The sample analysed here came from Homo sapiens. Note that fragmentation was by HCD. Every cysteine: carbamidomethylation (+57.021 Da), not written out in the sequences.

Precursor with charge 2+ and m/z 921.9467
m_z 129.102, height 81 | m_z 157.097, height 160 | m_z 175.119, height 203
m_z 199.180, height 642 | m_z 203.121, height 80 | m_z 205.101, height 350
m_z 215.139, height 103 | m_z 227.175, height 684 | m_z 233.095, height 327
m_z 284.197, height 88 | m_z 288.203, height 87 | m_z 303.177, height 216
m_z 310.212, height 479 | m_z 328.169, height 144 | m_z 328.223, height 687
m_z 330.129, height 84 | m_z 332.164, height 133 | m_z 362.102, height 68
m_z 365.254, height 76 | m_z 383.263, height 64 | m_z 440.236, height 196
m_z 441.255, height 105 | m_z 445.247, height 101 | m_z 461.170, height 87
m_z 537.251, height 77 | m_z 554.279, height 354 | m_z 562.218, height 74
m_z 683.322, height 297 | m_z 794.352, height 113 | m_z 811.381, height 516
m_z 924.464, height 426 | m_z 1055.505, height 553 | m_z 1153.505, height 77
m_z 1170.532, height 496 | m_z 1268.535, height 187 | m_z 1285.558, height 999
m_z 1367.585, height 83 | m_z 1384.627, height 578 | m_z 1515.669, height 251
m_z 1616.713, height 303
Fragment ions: y1 +R at 175.119, y2 +Q at 303.177, y3 +H at 440.236, y4 +N at 554.279, y5 +E at 683.322, y6 +Q at 811.381, y7 +L at 924.464, y8 +M at 1055.505, y9 +D at 1170.532, y10 +D at 1285.558, y11 +V at 1384.627, y12 +M at 1515.669, y13 +T at 1616.713, b2 +IL at 227.175, b3 +T at 328.223, y4-NH3 at 537.251, y6-NH3 at 794.352, y9-NH3 at 1153.505, y10-NH3 at 1268.535, b3-H2O at 310.212, b4-H2O at 441.255, a2 at 199.180, int(TM-CO) at 205.101, int(LT) at 215.139, int(TM) at 233.095, int(VDD) at 330.129, int(TMV) at 332.164, int(DDM) at 362.102, int(LTMV) at 445.247, int(MVDD) at 461.170
Plausible peptides:
  ILTMVDDMLQENHQR (0.99)
Molecular formula: C76H127N23O26S2
Calculated mass: 1841.8764 Da
Explained intensity: 91%
From protein: V-type proton ATPase subunit H (ATP6V1H, Q9UI12)
Precursor neutral mass: 1841.879 Da